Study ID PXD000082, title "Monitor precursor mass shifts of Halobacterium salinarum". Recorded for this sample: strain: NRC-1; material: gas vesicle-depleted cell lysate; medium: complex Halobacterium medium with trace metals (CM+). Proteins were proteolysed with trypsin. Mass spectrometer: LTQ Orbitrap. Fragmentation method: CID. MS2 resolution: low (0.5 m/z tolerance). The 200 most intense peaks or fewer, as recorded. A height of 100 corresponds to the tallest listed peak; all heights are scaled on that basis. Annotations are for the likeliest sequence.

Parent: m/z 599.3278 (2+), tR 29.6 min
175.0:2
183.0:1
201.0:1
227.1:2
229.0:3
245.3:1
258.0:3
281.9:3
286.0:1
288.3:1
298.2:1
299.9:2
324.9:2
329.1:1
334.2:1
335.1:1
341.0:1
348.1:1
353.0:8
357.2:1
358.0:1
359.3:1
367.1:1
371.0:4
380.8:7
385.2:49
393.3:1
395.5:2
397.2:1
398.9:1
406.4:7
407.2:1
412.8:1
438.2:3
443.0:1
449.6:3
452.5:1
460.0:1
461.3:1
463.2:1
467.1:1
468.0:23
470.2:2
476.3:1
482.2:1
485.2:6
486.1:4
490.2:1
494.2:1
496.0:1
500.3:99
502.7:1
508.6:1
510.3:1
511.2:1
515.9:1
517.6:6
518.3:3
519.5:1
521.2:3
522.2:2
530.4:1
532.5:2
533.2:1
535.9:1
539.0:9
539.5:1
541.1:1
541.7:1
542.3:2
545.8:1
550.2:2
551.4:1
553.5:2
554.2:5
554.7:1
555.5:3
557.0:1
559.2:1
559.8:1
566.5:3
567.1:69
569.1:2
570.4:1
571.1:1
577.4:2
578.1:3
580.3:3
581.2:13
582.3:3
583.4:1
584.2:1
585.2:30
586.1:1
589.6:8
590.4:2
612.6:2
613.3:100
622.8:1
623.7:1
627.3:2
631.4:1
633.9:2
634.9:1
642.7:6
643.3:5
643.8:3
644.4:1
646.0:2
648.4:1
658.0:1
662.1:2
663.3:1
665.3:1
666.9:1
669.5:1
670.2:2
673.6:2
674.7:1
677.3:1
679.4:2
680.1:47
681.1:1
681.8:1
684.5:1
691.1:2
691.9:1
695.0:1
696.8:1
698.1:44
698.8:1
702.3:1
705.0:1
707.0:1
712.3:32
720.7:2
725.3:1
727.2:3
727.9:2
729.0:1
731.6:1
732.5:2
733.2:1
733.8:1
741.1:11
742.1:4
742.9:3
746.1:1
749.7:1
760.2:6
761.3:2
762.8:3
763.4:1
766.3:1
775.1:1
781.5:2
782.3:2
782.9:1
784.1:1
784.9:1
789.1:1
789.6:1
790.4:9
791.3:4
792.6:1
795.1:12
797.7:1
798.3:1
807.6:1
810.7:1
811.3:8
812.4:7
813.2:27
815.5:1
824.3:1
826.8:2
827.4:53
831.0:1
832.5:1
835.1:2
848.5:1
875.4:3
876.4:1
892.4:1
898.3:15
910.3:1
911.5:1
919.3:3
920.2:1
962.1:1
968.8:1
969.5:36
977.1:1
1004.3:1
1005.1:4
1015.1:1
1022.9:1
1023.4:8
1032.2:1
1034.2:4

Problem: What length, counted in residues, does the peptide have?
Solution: Residues: 11.

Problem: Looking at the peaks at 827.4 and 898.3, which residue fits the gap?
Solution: The distance between the peaks is 70.9, which fits the residue mass of alanine (A), 71.0.

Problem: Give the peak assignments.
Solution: y3 at 385.2, y4 at 500.3, y5 at 613.3, y6 at 712.3, y7 at 827.4, y8 at 898.3, y8(2+) at 449.6, y9 at 969.5, y9(2+) at 485.2, b2 at 229.0, b4 at 371.0, b5 at 486.1, b6 at 585.2, b7 at 698.1, b8 at 813.2, b10 at 1023.4, b4-18 at 353.0, b5-18 at 468.0, b6 13C at 586.1

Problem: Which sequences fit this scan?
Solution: {"EVAADVLDPIR": 0.99}

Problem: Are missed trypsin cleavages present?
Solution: Missed cleavages: none.